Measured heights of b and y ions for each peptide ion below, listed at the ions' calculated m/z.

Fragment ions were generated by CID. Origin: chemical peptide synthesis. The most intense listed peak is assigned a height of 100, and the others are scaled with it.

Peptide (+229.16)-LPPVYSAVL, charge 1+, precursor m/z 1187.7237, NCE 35
343.254 2 b1+
440.307 1 b2+
636.428 7 b4+
799.492 10 b5+
845.477 100 y8+
886.524 9 b6+
957.561 24 b7+
1056.629 47 b8+

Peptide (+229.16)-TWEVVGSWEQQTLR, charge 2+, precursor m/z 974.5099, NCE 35
331.218 14 b1+
389.251 3 y3+
517.309 19 y4+
602.309 4 y10++
645.368 37 y5+
646.340 96 b3+
745.408 82 b4+
774.410 12 y6+
844.477 67 b5+
901.498 26 b6+
960.490 17 y7+
988.530 15 b7+
1047.522 20 y8+
1104.543 100 y9+
1174.609 7 b8+
1203.612 66 y10+
1302.680 50 y11+
1303.652 47 b9+
1431.723 30 y12+
1559.769 5 b11+
1617.802 26 y13+
1660.817 3 b12+
1773.901 6 b13+

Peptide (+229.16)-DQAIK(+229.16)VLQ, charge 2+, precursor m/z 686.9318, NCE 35
345.197 11 b1+
473.256 5 b2+
507.821 25 b5++
544.293 7 b3+
557.355 46 b6++
613.897 100 b7++
657.377 7 b4+
716.487 6 y4+
829.571 5 y5+
900.608 6 y6+
1014.635 2 b5+
1028.667 9 y7+
1113.703 2 b6+
1226.787 1 b7+